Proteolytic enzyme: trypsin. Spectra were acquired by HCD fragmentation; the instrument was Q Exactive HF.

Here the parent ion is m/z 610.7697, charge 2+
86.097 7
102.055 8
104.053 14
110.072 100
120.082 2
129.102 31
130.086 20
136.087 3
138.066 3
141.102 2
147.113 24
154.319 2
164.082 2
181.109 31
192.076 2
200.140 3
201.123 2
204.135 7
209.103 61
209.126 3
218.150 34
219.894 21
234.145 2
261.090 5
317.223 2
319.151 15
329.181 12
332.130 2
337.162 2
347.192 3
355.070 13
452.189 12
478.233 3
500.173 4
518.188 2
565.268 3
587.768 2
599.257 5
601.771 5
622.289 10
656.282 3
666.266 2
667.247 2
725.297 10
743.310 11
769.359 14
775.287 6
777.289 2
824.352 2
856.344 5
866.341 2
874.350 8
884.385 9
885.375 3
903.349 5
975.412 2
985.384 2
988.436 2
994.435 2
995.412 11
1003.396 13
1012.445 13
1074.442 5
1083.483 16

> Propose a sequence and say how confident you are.
HAQDFGSMEAK 99%

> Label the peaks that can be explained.
147.113 = y1 +K, 218.150 = y2 +A, 347.192 = y3 +E, 478.233 = y4 +M, 565.268 = y5 +S, 622.289 = y6 +G, 769.359 = y7 +F, 884.385 = y8 +D, 1012.445 = y9 +Q, 1083.483 = y10 +A, 209.103 = b2 +HA, 337.162 = b3 +Q, 452.189 = b4 +D, 599.257 = b5 +F, 656.282 = b6 +G, 743.310 = b7 +S, 874.350 = b8 +M, 1003.396 = b9 +E, 1074.442 = b10 +A, 129.102 = y1-H2O, 130.086 = y1-NH3, 200.140 = y2-H2O, 201.123 = y2-NH3, 329.181 = y3-H2O, 994.435 = y9-H2O, 995.412 = y9-NH3, 319.151 = b3-H2O, 725.297 = b7-H2O, 856.344 = b8-H2O, 985.384 = b9-H2O, 181.109 = a2, 601.771 = p-H2O^2, 261.090 = int. ME, 332.130 = int. MEA, 102.055 = imm. E, 104.053 = imm. M, 110.072 = imm. H, 120.082 = imm. F

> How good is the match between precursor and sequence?
Calculated m/z 610.7719 implies an error of -3.5 ppm.

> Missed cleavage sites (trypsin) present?
No site was missed.